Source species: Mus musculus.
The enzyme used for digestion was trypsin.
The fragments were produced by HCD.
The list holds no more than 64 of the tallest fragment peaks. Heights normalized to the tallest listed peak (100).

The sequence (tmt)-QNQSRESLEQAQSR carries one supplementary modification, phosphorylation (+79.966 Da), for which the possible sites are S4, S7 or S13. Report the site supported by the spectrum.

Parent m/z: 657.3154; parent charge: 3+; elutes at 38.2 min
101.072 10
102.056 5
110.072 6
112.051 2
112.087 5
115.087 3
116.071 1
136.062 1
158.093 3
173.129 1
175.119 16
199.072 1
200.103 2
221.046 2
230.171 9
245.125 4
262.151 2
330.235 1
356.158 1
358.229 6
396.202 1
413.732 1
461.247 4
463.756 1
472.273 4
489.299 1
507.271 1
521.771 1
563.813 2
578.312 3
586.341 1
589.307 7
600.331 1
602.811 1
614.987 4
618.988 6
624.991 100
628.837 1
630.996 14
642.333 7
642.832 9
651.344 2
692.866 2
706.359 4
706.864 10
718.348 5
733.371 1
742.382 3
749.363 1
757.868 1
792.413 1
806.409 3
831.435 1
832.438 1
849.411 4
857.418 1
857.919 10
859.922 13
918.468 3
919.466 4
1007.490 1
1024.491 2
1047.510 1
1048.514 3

The modification is placed on S4, which gives (tmt)-QNQS(ph)RESLEQAQSR. Fits S4, not S7: y8+ at 918.468 and y9+ at 1047.510. Judged by y4+ at 461.247, y5+ at 589.307 and y6+ at 718.348, the fit is to S4 and not to S13.

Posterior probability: 0.98
Peaks accounted for:
  101.072 imm(Q)
  102.056 imm(E)
  112.087 imm(R-NH3)
  158.093 y1-NH3+
  175.119 y1+
  230.171 whole tag
  245.125 y2-NH3+
  262.151 y2+
  330.235 a1+
  358.229 b1+
  461.247 y4+
  472.273 b2+
  589.307 y5+
  600.331 b3+
  642.333 b9-H3PO4++
  642.832 b9-H3PO4++ M+1
  706.359 b10-H3PO4++
  718.348 y6+
  757.868 y13-H3PO4++
  831.435 y7+
  918.468 y8+
  1047.510 y9+